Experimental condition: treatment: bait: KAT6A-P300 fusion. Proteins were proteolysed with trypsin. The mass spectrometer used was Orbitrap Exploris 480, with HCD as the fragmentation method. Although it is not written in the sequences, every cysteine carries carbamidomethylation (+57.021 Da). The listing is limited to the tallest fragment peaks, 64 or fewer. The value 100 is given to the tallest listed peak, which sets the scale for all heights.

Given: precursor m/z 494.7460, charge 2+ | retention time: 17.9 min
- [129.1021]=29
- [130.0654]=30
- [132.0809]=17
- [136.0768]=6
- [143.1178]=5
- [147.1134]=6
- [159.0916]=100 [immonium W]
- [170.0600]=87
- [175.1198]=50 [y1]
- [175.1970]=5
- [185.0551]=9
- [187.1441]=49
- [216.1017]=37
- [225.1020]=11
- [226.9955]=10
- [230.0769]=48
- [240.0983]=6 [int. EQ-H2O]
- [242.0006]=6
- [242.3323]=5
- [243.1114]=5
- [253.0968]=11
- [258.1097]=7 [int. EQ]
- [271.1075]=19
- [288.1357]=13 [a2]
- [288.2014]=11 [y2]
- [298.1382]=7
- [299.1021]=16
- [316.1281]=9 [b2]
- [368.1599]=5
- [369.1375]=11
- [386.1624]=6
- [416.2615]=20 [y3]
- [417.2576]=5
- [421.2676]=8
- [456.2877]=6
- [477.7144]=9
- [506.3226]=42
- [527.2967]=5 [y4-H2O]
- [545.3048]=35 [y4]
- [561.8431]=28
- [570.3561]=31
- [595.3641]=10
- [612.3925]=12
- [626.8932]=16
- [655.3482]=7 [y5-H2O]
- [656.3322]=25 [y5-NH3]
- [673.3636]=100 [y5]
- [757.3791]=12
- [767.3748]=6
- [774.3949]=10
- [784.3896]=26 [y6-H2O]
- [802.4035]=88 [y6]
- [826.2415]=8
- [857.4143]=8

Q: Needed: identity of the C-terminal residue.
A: That is arginine (R).

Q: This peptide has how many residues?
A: 7 amino acid residues.

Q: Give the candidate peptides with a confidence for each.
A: WEQEQIR (secure, 99%)